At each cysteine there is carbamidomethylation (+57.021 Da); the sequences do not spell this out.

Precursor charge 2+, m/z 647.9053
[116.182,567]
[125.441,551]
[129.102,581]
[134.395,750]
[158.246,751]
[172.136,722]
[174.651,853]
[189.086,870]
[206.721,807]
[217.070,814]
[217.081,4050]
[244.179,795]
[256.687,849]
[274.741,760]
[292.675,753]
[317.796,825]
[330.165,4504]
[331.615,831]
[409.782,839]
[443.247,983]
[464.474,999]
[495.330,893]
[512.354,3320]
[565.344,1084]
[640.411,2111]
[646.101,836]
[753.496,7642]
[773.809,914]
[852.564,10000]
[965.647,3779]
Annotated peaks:
512.354,y4
640.411,y5 +Q
753.496,y6 +I
852.564,y7 +V
965.647,y8 +I
217.081,b2 +TD
330.165,b3 +L
443.247,b4 +I
495.330,y4-NH3
189.086,a2
Likeliest peptide: TDLIVIQPLVR[Dimethyl] (prob. 85%); else something unlisted (prob. 15%)
Chemical formula: C60H107N15O16; Matched intensity: 71%; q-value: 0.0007; Protein match: Uncharacterized protein (Fjoh_3442, A5FEB7); Species: Flavobacterium johnsoniae; Measured neutral mass: 1293.796 Da; Stretches of unproven order: T1-D2, P8-R11

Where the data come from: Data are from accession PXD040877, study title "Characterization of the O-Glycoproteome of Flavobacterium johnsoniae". This one is from Flavobacterium johnsoniae UW101. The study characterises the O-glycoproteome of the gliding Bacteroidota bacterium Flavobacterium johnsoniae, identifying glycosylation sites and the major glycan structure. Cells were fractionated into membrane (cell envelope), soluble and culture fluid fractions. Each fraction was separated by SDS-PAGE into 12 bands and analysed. The sample: strain: UW101; material: soluble fraction; extract: SDS-PAGE gel bands, trypsin digest. The protease here was trypsin. The peptides were measured on Orbitrap Fusion Lumos.